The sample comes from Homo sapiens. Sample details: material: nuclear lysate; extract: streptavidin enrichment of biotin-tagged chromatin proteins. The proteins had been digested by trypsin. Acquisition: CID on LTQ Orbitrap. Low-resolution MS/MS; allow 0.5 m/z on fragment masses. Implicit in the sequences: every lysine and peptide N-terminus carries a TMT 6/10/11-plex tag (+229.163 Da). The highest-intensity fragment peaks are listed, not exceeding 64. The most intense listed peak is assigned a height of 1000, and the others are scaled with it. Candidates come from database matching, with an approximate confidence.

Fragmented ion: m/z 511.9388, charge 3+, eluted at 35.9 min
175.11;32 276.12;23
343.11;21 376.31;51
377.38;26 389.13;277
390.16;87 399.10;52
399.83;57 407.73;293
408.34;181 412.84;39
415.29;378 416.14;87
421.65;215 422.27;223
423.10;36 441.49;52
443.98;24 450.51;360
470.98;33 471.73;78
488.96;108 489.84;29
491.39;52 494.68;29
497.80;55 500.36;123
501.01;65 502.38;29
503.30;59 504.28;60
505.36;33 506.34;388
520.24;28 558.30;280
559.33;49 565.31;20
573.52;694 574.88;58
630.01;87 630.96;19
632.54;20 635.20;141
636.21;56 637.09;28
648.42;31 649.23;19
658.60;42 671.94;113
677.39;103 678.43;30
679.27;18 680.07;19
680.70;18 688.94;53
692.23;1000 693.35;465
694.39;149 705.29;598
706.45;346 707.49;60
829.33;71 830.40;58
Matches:
1. LTNFHGMDLTR - 99%
Chemical formula: C64[13C]4H109N18[15N]O19S
Mass error: -1.7 ppm
Precursor neutral mass: 1532.795 Da
Termini: one end was not made by the enzyme
Stretches of unproven order: T2-N3
Explained peaks: 175.11 y1, 276.12 y2, 343.11 b1, 389.13 y3, 390.16 y3 M+1, 415.29 y7++, 421.65 b5++, 450.51 b6++, 488.96 y8++, 504.28 y4, 558.30 b3, 559.33 b3 M+1, 573.52 b8++, 630.01 b9++, 635.20 y5, 636.21 y5 M+1, 677.39 a4, 692.23 y6, 693.35 y6 M+1, 705.29 b4, 706.45 b4 M+1, 829.33 y7